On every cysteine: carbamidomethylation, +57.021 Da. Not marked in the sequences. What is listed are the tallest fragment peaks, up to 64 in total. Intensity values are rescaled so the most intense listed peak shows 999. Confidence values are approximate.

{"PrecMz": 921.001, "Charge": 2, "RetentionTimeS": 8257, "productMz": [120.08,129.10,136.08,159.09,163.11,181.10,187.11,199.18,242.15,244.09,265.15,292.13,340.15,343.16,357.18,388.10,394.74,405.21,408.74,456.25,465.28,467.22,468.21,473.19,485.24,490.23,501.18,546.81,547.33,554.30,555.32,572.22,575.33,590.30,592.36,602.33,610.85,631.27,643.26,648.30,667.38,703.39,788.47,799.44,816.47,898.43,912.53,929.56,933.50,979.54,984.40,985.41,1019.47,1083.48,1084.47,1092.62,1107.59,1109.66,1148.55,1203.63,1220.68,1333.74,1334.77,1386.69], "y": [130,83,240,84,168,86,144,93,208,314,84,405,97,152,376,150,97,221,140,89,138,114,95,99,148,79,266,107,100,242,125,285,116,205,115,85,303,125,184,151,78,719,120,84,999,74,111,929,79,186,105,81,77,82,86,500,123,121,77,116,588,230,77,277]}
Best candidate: LPINHQIIYQLQDVF
Confidence: high
Mods: none
Monoisotopic mass: 1839.9883 Da
From protein: 26S proteasome non-ATPase regulatory subunit 7 (PSMD7, P51665)
Neutral mass: 1839.987 Da
Termini: one end was not made by the enzyme
Residues whose order the peaks leave open: L1-H5, Q12-D13, V14-F15
Marked peaks: 265.15 = y2 | 575.33 = b5 | 703.39 = b6 | 816.47 = b7 | 408.74 = b7++ | 929.56 = b8 | 465.28 = b8++ | 1092.62 = b9 | 546.81 = b9++ | 1220.68 = b10 | 610.85 = b10++ | 667.38 = b11++ | 490.23 = y4-H2O | 799.44 = b7-NH3 | 912.53 = b8-NH3 | 602.33 = b10-NH3++ | 547.33 = a5 | 242.15 = internal QI | 244.09 = internal QD | 292.13 = internal YQ | 343.16 = internal QDV | 357.18 = internal LQD | 405.21 = internal IYQ | 456.25 = internal LQDV | 485.24 = internal QLQD | 590.30 = internal PINHQ | 120.08 = imm. F | 136.08 = imm. Y

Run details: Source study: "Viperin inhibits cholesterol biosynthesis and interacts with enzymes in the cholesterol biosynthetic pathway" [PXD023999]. Source organism: Homo sapiens. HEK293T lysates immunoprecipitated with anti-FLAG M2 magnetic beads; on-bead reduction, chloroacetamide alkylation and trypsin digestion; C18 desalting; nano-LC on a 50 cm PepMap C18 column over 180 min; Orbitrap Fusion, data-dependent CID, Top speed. Sample details: strain: HEK293T; material: cells; genotype: 3x-FLAG empty vector; treatment: anti-FLAG pull-down; extract: anti-FLAG immunoprecipitation. The proteins had been digested by trypsin. The fragmentation method was HCD, and the measurements were made on Orbitrap Fusion.